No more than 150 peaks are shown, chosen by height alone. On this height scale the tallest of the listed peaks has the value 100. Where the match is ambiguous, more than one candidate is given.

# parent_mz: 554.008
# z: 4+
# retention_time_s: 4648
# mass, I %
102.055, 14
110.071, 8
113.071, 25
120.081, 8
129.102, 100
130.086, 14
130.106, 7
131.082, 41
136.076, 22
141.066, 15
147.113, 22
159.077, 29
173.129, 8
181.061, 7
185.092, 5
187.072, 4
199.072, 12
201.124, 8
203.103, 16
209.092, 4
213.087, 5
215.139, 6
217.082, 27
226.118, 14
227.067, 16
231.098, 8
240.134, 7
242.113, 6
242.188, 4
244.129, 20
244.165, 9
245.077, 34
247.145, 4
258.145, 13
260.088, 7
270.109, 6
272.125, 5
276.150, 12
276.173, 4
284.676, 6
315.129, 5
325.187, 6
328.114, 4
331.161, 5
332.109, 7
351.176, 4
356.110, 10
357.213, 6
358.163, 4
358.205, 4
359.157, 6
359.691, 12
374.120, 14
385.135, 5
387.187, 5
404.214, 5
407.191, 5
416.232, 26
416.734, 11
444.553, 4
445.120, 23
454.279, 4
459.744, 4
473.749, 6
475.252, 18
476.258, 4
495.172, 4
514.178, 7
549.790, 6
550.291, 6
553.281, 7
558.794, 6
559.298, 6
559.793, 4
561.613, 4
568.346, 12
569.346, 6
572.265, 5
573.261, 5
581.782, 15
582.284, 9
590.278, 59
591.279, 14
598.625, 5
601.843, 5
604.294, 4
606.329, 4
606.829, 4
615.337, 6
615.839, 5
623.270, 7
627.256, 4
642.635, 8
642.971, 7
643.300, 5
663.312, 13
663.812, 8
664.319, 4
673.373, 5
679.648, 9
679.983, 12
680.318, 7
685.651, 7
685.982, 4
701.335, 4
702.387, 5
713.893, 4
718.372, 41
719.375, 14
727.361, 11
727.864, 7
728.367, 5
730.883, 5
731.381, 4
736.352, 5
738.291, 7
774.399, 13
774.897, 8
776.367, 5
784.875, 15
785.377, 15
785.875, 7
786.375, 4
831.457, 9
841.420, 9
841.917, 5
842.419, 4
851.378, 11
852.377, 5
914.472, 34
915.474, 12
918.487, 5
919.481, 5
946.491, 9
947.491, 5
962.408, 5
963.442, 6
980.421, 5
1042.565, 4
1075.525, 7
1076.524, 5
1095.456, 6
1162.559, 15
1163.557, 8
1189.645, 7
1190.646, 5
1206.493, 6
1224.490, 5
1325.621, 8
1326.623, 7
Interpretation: GTEDELDKYSEDLKDAQEK - very high, 99%
Calculated mass: 2212.0019 Da
Explained intensity: 65%
Cleavages seen: 16 of 18
Protein's organism: Homo sapiens
Observed mass: 2212.003 Da
Stretches of unproven order: G1-T2, Q17-E18
Identified fragments: 102.055 (imm. E) | 129.102 (y1-H2O+) | 130.086 (y1-NH3+) | 130.106 (y1-H2O+ isotope) | 131.082 (a2+) | 136.076 (imm. Y) | 141.066 (b2-H2O+) | 147.113 (y1+) | 159.077 (b2+) | 187.072 (int. DA) | 199.072 (int. SE-H2O) | 203.103 (int. TE-CO) | 213.087 (int. TE-H2O) | 217.082 (int. SE) | 227.067 (int. ED-H2O) | 231.098 (int. TE) | 242.188 (int. LK) | 244.129 (int. DK) | 245.077 (int. ED) | 258.145 (y2-H2O+) | 270.109 (b3-H2O+) | 315.129 (int. DAQ) | 332.109 (int. SED) | 351.176 (y6-NH3++) | 356.110 (int. EDE-H2O) | 357.213 (int. LDK) | 358.163 (int. DEL) | 359.691 (y6++) | 374.120 (int. EDE) | 385.135 (b4-H2O+) | 387.187 (y3-NH3+) | 404.214 (y3+) | 407.191 (int. DKY) | 416.232 (y7++) | 416.734 (y7++ isotope) | 473.749 (y8++) | 475.252 (y4+) | 476.258 (y4+ isotope) | 495.172 (int. YSED) | 514.178 (b5-H2O+) | 572.265 (y5-H2O+) | 581.782 (y10++) | 582.284 (y10++ isotope) | 590.278 (y5+) | 591.279 (y5+ isotope) | 604.294 (y15+++) | 627.256 (b6-H2O+) | 642.635 (y16+++) | 642.971 (y16+++ isotope) | 663.312 (y11++) | 663.812 (y11++ isotope) | 664.319 (y11++ 2nd isotope) | 685.651 (y17+++) | 685.982 (y17+++ isotope) | 718.372 (y6+) | 719.375 (y6+ isotope) | 727.361 (y12++) | 727.864 (y12++ isotope) | 728.367 (y12++ 2nd isotope) | 776.367 (y13-NH3++) | 784.875 (y13++) | 785.377 (y13++ isotope) | 785.875 (y13++ 2nd isotope) | 786.375 (y13++ 3rd isotope) | 831.457 (y7+) | 841.420 (y14++) | 841.917 (y14++ isotope) | 842.419 (y14++ 2nd isotope) | 946.491 (y8+) | 947.491 (y8+ isotope) | 1075.525 (y9+) | 1076.524 (y9+ isotope) | 1162.559 (y10+) | 1163.557 (y10+ isotope) | 1325.621 (y11+) | 1326.623 (y11+ isotope)

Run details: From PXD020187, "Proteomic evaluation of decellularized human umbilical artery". Source species: Homo sapiens. Experimental condition: material: umbilical artery; treatment: native (not decellularized). Protease used: trypsin. The measurements used LTQ as the mass spectrometer and HCD for fragmentation.